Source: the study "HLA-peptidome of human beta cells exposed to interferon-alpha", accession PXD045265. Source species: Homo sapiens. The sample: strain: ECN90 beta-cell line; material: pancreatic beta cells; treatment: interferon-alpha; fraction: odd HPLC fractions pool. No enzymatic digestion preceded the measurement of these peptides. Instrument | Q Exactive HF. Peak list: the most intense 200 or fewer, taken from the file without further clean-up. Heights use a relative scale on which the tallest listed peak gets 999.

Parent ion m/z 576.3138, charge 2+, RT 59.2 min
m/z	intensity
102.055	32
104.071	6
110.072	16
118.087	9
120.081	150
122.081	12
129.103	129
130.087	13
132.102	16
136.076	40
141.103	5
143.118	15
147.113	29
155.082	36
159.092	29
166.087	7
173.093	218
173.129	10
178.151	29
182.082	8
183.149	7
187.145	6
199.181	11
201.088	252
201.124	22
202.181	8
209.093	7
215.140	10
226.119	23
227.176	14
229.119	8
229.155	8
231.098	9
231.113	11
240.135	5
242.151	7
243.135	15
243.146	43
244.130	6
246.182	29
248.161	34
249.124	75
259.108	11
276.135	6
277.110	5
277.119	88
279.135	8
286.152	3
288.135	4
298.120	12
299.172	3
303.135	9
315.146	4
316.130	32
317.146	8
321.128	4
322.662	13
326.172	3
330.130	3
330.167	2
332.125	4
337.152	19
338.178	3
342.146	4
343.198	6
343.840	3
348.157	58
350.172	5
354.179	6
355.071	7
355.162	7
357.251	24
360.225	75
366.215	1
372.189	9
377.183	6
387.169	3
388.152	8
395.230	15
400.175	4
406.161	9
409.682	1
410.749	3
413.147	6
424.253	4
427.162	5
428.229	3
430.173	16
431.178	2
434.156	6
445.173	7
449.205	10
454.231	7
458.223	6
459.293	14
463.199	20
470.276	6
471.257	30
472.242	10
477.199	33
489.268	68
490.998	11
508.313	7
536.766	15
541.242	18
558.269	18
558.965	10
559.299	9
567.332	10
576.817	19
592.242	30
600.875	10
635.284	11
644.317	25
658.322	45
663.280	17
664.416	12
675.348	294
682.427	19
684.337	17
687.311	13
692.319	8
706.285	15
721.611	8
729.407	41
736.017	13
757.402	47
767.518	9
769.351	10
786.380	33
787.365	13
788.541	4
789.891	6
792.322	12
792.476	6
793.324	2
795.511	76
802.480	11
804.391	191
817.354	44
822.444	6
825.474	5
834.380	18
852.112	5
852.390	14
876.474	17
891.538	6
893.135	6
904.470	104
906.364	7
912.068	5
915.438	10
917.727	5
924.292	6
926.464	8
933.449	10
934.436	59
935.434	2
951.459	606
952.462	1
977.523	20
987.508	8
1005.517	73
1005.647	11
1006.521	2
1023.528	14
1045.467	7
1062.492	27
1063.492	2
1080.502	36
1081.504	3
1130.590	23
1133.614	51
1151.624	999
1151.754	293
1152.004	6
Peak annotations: F immonium (120.081) | y1-H2O (129.103) | y1-NH3 (130.087) | y1 (147.113) | y2 (248.161) | b5^2 (322.662) | b3-H2O (342.146) | y3 (395.230) | y7^2 (470.276) | y4 (508.313) | b5 (644.317) | y5 (664.416) | a6 (729.407) | b6 (757.402) | y6 (792.476) | a7 (876.474) | b7 (904.470) | a8 (977.523) | b8-H2O (987.508) | b8 (1005.517) | b8 M+1 (1006.521) | precursor (1151.624)
Call: (pyro)-QTFQRIFTK
Reliability: 0.90
Modified residues: cyclisation to pyroglutamate on the N-terminus
Chemical formula: C54H82N14O14
Error: -0.4 ppm
Share of listed intensity explained: 30%
Bonds covered: 7 of 8
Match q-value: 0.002
Species: Homo sapiens
Observed mass: 1150.613 Da
Apparently also in the isolation window: AEFEWENKV (2+, m/z 576.27): y1 (118.087) | b2 (201.088) | y2 (246.182) | b3 (348.157) | y3 (360.225) | b4 (477.199) | y4 (489.268) | b5 (663.280) | y5 (675.348) | b6 (792.322) | y6 (804.391) | b7 (906.364) | y7 (951.459) | y8 (1080.502)